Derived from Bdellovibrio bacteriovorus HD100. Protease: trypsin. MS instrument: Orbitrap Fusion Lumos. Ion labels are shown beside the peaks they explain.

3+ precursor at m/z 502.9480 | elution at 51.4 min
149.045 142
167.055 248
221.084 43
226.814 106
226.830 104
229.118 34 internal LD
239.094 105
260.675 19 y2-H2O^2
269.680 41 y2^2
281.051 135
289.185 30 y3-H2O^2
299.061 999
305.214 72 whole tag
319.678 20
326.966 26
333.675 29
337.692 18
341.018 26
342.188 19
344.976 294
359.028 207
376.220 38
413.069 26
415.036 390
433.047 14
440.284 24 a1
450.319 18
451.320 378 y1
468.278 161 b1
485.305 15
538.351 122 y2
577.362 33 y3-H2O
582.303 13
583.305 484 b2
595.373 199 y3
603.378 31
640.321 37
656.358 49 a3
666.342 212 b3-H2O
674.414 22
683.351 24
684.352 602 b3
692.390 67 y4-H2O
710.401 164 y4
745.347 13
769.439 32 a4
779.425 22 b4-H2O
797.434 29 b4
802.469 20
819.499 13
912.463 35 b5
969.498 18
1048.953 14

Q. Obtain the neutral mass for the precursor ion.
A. The value is 1505.822 Da, the product of (m/z − 1.00728) and 3.

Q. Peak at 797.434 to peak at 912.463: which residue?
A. Gap: 115.029 | Match: aspartate (D) | Residue mass: 115.027

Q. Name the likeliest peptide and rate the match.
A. (+304.21)-YDTLDGSK(+304.21) [99%]

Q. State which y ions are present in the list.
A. y1, y2, y3 and y4.

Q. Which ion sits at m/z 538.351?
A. m/z 538.351 = y2; the last 2 residues (SK), charge 1+.

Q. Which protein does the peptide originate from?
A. Iron-sulfur cluster-binding protein (Bd2614, Q6MK02), residues 309 to 316.

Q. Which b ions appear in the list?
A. b1, b2, b3, b4 and b5.